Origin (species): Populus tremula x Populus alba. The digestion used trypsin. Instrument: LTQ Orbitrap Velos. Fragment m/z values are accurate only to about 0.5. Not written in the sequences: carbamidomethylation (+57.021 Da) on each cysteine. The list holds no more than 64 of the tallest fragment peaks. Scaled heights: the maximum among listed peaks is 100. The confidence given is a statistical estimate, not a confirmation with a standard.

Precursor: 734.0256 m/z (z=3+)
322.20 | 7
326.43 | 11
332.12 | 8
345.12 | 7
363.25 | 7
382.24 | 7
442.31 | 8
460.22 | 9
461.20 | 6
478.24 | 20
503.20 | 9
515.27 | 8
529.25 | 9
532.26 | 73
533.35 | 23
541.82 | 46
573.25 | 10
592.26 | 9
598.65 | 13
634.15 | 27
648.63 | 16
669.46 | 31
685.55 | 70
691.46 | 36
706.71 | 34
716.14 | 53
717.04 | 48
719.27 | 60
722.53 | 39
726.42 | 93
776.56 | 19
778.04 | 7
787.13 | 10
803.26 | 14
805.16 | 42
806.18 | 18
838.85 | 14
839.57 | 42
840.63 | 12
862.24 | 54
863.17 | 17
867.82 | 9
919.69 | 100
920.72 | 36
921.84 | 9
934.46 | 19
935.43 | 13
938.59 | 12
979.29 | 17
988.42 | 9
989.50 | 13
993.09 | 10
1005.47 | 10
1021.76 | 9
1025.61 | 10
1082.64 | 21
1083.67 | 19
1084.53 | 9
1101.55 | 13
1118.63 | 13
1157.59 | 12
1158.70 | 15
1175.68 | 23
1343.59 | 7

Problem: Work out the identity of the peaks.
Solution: 322.20: y2, 532.26: y4, 669.46: y5, 726.42: y6, 839.57: y7, 1025.61: y8, 1082.64: y9, 541.82: y9++, 598.65: y10++, 634.15: y11++, 719.27: y13++, 776.56: y14++, 805.16: y15++, 862.24: y16++, 919.69: y17++, 993.09: y18++, 691.46: y19+++, 363.25: b4, 478.24: b5, 592.26: b6, 934.46: b10, 1005.47: b11, 503.20: b11++, 1118.63: b12, 1175.68: b13, 345.12: b4-H2O, 460.22: b5-H2O, 803.26: b9-H2O, 988.42: b11-NH3, 1101.55: b12-NH3, 1157.59: b13-H2O, 1343.59: b14-H2O, 533.35: y4 isotope, 840.63: y7 isotope, 935.43: b10 isotope

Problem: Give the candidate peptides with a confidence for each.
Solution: AGSM[Oxidation]DNGDGIAIGWLGHPLFR - 0.99